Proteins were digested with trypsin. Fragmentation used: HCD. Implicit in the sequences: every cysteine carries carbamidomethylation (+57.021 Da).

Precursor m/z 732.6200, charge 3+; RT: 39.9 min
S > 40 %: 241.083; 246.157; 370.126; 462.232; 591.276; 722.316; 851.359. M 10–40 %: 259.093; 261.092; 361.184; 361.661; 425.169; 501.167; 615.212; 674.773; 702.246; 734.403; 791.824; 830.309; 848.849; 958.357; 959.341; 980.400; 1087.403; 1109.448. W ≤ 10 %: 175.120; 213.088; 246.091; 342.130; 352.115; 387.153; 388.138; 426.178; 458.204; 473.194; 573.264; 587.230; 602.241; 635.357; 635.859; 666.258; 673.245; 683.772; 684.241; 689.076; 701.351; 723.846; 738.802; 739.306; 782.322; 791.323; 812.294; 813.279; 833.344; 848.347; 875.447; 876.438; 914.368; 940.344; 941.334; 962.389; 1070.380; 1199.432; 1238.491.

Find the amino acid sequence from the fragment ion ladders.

With m/z 732.6200 and charge 3+, the precursor has a neutral mass of 2194.838 Da.

Beginning at water plus a proton (19.018), read the y ions from the C-terminus:
y1 175.120: +156.102 = R
y2 246.157: +71.037 = A
y3 361.184: +115.027 = D
y4 462.232: +101.048 = T
y5 591.276: +129.044 = E
y6 722.316: +131.040 = M
y7 851.359: +129.043 = E
y8 980.400: +129.041 = E
y9 1109.448: +129.048 = E
y10 1238.491: +129.043 = E
End of the y ladder to MH+: 957.35 = a gap that this step does not resolve

Starting from a proton (1.007), the b series reads from the N-terminus:
b(n) 241.083: +240.076 = a gap that this step does not resolve
b(n) 370.126: +129.043 = E
b(n) 501.167: +131.041 = M
b(n) 615.212: +114.045 = N
b(n) 702.246: +87.034 = S
b(n) 830.309: +128.063 = Q
b(n) 958.357: +128.048 = Q
b(n) 1087.403: +129.046 = E

That gives <240.076>EMNSQQEEEEMETDAR; these steps do not settle the rest.

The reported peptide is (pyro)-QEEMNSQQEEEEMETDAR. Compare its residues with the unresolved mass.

- (pyro)-QE: calculated 240.075, observed 240.076
The peptide's calculated mass is 2194.827 Da.

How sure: 99%
Interpreted peaks: y1 175.120, a2 213.088, b2 241.083, int. MN 246.091, y2 246.157, int. EE 259.093, int. EM 261.092, a3 342.130, b3-H2O 352.115, y3 361.184, y6(2+) 361.661, b3 370.126, int. QEE 387.153, int. EEE 388.138, int. NSQQ 458.204, y4 462.232, b4 501.167, y5-H2O 573.264, y5 591.276, b5 615.212, y11-H2O(2+) 674.773, y11(2+) 683.772, b6 702.246, y6 722.316, y12-H2O(2+) 738.802, y12-H2O(2+)+i 739.306, y13-H2O(2+) 782.322, y13(2+) 791.323, y13(2+)+i 791.824, b7-H2O 812.294, b7-NH3 813.279, b7 830.309, y7-H2O 833.344, y14(2+) 848.347, y14(2+)+i 848.849, y7 851.359, b8-H2O 940.344, b8-NH3 941.334, b8 958.357, y8-H2O 962.389, y8 980.400, b9-NH3 1070.380, b9 1087.403, y9 1109.448, y10 1238.491